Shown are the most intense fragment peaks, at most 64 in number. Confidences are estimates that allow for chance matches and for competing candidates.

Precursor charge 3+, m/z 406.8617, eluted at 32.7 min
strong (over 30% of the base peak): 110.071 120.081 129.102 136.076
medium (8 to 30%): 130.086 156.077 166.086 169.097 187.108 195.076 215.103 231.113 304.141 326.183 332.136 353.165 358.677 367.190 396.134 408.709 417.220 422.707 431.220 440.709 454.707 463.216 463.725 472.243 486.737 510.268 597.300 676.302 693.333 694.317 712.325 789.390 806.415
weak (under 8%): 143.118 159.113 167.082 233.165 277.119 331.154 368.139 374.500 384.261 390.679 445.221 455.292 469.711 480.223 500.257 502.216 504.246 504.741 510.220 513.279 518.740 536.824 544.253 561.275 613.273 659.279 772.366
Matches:
1. QM[Oxidation]HLDRQQF, 0.99
Modifications: oxidation on M2; Elemental formula: C51H79N17O16S; Monoisotopic mass: 1217.5611 Da; Precursor mass error: +1.7 ppm; Share of listed intensity explained: 38%; From protein: Protein transport protein Sec24D (SEC24D, O94855); Taxon: Homo sapiens; Observed mass: 1217.563 Da; Order not fixed by the main ion series: Q1-M2, D5-Q7
Fragment matches: F immonium = 120.081, H immonium = 110.071, y1 = 166.086, b3-NH3 = 396.134, b7-NH3 2+ = 454.707, y5 = 693.333, y6 = 806.415, y7-NH3 2+ = 463.725, y6-NH3 = 789.390, y5-NH3 = 676.302, y7 2+ = 472.243, b7 2+ = 463.216, b8-NH3 2+ = 518.740, b6-NH3 2+ = 390.679, y2-NH3 = 277.119, y4-NH3 = 561.275, internal LDRQ = 513.279

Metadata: The sample was prepared from Homo sapiens. Conditions of this sample: extract: HLA-I bound peptides (immunoprecipitation). The peptides were measured without protease digestion. Instrument = Orbitrap Fusion Lumos; fragmentation = HCD.